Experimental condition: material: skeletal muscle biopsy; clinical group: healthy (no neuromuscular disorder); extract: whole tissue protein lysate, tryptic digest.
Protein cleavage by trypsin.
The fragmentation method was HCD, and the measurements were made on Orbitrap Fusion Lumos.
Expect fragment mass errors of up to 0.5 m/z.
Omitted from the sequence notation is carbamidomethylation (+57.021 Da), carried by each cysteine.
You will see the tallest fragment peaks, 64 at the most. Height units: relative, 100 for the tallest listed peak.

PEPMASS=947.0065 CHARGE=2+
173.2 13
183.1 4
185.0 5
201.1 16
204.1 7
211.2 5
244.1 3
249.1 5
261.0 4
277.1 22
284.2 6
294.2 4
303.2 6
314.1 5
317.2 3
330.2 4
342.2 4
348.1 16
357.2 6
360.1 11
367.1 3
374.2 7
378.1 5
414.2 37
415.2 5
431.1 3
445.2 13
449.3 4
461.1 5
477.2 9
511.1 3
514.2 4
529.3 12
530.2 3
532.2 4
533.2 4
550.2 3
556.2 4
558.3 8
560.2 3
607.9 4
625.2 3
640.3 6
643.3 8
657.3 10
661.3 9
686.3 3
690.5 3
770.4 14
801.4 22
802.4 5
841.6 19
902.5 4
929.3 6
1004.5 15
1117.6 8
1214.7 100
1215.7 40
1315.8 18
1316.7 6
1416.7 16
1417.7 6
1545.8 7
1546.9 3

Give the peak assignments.
y2 +GK 204.1; y3 +L 317.2; y4 +P 414.2; y5 +D 529.3; y6 +Q 657.3; y7 +I 770.4; y8 +A 841.6; y9 +Y 1004.5; y10 +L 1117.6; y11 +P 1214.7; y11++ 607.9; y12 +T 1315.8; y13 +T 1416.7; y14 +E 1545.8; b2 +SL 201.1; b3 +F 348.1; b4 +E 477.2; y6-NH3 640.3; b2-H2O 183.1; b3-H2O 330.2; b5-H2O 560.2; b6-H2O 661.3; a2 173.2; a4 449.3; y4 isotope 415.2; y5 isotope 530.2; y11 isotope 1215.7; y12 isotope 1316.7; y13 isotope 1417.7; y14 isotope 1546.9

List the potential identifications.
* SLFETTPLYAIQDPLGK | 0.99